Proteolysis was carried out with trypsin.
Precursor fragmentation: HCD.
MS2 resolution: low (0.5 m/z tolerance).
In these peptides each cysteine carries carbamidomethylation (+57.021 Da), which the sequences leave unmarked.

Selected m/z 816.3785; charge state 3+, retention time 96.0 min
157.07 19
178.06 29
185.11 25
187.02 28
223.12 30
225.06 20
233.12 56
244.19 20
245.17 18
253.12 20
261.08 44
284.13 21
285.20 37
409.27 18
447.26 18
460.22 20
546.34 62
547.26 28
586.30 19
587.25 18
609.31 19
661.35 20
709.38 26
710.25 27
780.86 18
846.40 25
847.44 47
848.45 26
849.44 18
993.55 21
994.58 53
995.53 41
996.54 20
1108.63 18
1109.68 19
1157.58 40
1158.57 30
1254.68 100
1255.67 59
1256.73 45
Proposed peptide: YSNEDTLSVALPYFWDHFDK
Assignment confidence: fairly confident
PTMs: none; Elemental formula: C115H155N25O35; Calculated mass: 2446.1117 Da; Matched intensity: 55%; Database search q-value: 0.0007; Stretches of unproven order: Y1-D5, L7-L11, F18-K20
Identified fragments:
409.27,y3 +FDK
546.34,y4 +H
661.35,y5 +D
847.44,y6 +W
994.58,y7 +F
1157.58,y8 +Y
1254.68,y9 +P
609.31,b5
710.25,b6 +T
244.19,y2-H2O
233.12,b2-H2O
223.12,a2
547.26,y4+i
848.45,y6+i
995.53,y7+i
1158.57,y8+i
1255.67,y9+i